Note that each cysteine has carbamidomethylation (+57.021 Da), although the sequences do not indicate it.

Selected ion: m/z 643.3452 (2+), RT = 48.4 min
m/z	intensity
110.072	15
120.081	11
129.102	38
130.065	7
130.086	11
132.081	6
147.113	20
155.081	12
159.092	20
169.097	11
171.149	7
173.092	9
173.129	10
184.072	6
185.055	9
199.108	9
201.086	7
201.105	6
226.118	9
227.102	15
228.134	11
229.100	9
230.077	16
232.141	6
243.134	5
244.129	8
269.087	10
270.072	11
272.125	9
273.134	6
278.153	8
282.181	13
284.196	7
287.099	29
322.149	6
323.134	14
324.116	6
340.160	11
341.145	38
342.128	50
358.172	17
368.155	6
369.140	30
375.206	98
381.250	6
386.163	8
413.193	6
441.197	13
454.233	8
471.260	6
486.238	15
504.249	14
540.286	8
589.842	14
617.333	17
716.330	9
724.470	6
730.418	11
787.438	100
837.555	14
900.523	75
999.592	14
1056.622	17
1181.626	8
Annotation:
* 147.113 = y(1)
* 278.153 = y(2)
* 375.206 = y(3)
* 504.249 = y(4)
* 617.333 = y(5)
* 730.418 = y(6)
* 787.438 = y(7)
* 900.523 = y(8)
* 999.592 = y(9)
* 1056.622 = y(10)
* 230.077 = b(2)
* 287.099 = b(3)
* 386.163 = b(4)
* 129.102 = y(1)-H2O
* 130.086 = y(1)-NH3
* 486.238 = y(4)-H2O
* 269.087 = b(3)-H2O
* 270.072 = b(3)-NH3
* 368.155 = b(4)-H2O
* 369.140 = b(4)-NH3
* 358.172 = a(4)
* 199.108 = internal-EP-CO
* 201.105 = internal-PM-CO
* 227.102 = internal-EP
* 229.100 = internal-PM
* 243.134 = internal-LE
* 272.125 = internal-N[+0.9840]GV
* 284.196 = internal-IGL
Peptide: NN[+0.9840]GVIGLLEPMK
Probability: 95%
Modifications: deamidation on N2
Theoretical neutral mass: 1284.6748 Da
Error: +0.8 ppm
Bonds covered: 10 of 11
Observed mass: 1284.676 Da
Order not shown by the fragments: N1-N2

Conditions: The origin of the sample is Homo sapiens. Ions fragmented via HCD.